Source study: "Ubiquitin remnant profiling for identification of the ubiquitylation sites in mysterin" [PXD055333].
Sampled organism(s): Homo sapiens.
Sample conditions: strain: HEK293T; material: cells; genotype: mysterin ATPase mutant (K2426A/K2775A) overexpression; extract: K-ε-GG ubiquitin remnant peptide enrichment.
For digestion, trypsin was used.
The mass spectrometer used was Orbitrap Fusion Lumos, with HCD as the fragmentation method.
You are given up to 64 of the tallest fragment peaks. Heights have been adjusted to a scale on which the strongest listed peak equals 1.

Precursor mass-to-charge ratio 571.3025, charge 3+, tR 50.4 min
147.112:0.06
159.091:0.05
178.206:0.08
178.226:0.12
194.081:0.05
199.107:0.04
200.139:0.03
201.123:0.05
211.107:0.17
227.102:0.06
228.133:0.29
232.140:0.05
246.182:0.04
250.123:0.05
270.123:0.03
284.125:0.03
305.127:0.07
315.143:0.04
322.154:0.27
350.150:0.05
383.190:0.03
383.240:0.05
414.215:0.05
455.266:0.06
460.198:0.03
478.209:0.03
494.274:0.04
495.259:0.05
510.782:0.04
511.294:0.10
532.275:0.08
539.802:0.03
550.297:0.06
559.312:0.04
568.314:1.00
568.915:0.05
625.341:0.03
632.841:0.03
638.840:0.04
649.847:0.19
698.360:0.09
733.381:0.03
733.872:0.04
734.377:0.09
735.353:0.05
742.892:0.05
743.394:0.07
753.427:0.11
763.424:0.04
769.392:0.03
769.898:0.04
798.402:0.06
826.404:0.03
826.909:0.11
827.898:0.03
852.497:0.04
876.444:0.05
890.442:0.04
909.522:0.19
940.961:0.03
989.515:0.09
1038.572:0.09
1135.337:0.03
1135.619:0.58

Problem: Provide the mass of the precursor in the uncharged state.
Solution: The value is 1710.886 Da, the product of (m/z − 1.00728) and 3.

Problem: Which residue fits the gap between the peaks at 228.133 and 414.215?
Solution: Gap: 186.082 | Match: tryptophan (W) | Residue mass: 186.079

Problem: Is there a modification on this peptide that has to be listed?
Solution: Reportable modification: yes; a diglycine remnant of ubiquitin on K9.

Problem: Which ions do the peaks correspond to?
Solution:
147.112,y1
246.182,y2
383.240,y3
511.294,y4
753.427,y5
852.497,y6
909.522,y7
455.266,y7++
1038.572,y8
1135.619,y9
568.314,y9++
649.847,y10++
742.892,y11++
228.133,b2
414.215,b3
733.872,b11++
494.274,y4-NH3
510.782,y8-H2O++
559.312,y9-H2O++
734.377,y11-NH3++
798.402,y12-NH3++
211.107,b2-NH3
200.139,a2
199.107,int PE-CO
227.102,int PE
284.125,int PEG
315.143,int QW
322.154,int WY-CO
350.150,int WY
383.190,int PEGV
478.209,int QWY
159.091,Imm-W
743.394,y11++ iso1

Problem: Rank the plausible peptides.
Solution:
1) VQWYPEGVK(+114.04)QHVK (0.99)